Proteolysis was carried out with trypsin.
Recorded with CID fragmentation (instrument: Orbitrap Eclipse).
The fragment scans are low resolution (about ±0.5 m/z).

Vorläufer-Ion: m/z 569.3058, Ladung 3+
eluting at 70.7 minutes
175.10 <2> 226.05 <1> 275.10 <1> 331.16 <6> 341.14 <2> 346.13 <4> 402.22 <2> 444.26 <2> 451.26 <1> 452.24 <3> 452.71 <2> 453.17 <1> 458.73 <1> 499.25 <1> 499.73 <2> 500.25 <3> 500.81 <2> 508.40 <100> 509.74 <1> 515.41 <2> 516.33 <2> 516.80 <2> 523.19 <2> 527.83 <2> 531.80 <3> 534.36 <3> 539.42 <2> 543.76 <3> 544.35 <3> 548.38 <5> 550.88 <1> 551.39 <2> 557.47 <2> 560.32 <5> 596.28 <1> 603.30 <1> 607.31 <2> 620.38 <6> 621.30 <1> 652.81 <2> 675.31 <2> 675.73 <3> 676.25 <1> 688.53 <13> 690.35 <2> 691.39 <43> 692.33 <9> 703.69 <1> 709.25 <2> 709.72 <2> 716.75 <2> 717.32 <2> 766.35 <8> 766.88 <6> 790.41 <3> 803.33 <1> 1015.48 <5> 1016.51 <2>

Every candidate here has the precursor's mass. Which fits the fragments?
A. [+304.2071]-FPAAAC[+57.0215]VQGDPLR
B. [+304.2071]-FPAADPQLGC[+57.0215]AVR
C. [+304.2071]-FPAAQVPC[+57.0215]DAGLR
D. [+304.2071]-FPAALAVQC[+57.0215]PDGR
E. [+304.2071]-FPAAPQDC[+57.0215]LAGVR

Answer: E

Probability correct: 0.99
What each peak is: 331.16 y3; 402.22 y4; 675.31 y6; 790.41 y7; 1015.48 y9; 508.40 y9^2; 543.76 y10^2; 452.24 b1; 620.38 b3; 691.39 b4; 652.81 b9^2; 688.53 b10^2; 766.35 b12^2; 621.30 b3 13C; 692.33 b4 13C; 1016.51 y9 13C